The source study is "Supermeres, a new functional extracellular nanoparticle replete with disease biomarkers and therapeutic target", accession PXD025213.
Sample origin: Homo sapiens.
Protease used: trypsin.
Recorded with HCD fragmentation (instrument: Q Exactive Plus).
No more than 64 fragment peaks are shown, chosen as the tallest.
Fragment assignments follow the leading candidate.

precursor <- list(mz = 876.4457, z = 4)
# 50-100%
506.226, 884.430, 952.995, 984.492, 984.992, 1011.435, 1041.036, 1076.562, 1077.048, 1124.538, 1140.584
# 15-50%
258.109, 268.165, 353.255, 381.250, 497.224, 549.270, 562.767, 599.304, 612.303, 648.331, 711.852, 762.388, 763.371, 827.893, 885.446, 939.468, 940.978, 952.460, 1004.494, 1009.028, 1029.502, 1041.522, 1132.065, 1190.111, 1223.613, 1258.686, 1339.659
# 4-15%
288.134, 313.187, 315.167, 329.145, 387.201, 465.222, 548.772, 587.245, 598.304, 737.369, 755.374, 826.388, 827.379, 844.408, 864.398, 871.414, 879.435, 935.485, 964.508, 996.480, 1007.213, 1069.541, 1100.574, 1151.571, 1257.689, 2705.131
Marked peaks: 598.304 -> y4; 826.388 -> y6; 939.468 -> y7; 827.893 -> y13^2; 884.430 -> y14^2; 940.978 -> y15^2; 984.492 -> y16^2; 1041.036 -> y17^2; 1076.562 -> y18^2; 1140.584 -> y19^2; 1190.111 -> y20^2; 952.460 -> y24^3; 549.270 -> b5; 648.331 -> b6; 763.371 -> b7; 864.398 -> b8; 1011.435 -> b9; 506.226 -> b9^2; 1124.538 -> b10; 562.767 -> b10^2; 1223.613 -> b11; 612.303 -> b11^2; 711.852 -> b13^2; 762.388 -> y6-64; 1132.065 -> y19-17^2; 288.134 -> b3-18; 497.224 -> b9-18^2; 313.187 -> internal QAI; 315.167 -> internal ADK; 984.992 -> y16^2+i
Best match: FSADKVDTM(ox)IVQAISLLDDLDKELNNYIM(ox)R
Assignment confidence: 99%
Modifications: oxidation on M9 and oxidation on M29
Chemical formula: C152H248N38O52S2
Bonds covered: 16 of 29
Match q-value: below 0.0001
Protein match: Nucleolar protein 58 (NOP58, Q9Y2X3)
Location: 153-182
Residues whose order the peaks leave open: F1-K5, D18-E23, Y27-R30